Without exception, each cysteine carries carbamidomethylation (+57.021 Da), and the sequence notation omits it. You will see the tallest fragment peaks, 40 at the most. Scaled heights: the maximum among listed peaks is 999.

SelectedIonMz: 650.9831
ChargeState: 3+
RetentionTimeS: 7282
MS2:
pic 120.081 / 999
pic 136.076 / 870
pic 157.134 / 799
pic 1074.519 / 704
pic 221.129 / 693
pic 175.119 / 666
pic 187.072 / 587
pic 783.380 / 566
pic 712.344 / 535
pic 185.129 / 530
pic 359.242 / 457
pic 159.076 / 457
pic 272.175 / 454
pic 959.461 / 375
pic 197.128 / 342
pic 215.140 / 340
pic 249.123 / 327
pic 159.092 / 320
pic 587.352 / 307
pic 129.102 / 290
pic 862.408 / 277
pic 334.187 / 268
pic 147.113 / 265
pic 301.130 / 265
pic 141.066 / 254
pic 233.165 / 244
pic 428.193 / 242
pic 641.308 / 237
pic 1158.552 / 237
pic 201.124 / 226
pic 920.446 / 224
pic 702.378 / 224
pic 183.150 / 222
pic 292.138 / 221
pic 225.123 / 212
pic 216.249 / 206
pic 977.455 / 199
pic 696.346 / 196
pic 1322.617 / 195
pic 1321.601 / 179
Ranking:
- GEITFLDTPGHAAFTSMR (fairly high)
Modifications: none
Precursor error: -1.6 ppm
Explained intensity: 38%
Backbone bonds with an ion: 8 of 17
Order not fixed by the main ion series: G1-E2, I3-T8, F14-M17
Peak identities:
mz,ion
120.081,immonium F
159.076,a2+
175.119,y1+
187.072,b2+
641.308,y5+
712.344,y6+
783.380,y7+
920.446,y8+
959.461,y9-H2O+
977.455,y9+
1074.519,y10+
1158.552,y11-NH3+
Further peaks fit a co-eluting peptide: AIIPVHYAGAPCDLDALR/3 at m/z 651.34, with b2+ 185.129, y3+ 359.242, y5+ 587.352, y6+ 702.378, y7+ 862.408

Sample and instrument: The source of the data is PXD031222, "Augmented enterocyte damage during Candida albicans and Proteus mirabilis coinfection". Species in the dataset: Candida albicans and Proteus mirabilis HI4320. Conditions of this sample: strain: HI4320; medium: KBM cell culture medium; treatment: none (unconditioned medium); time: 5 h. The protein sample was treated with trypsin for digestion. Recorded on Q Exactive HF.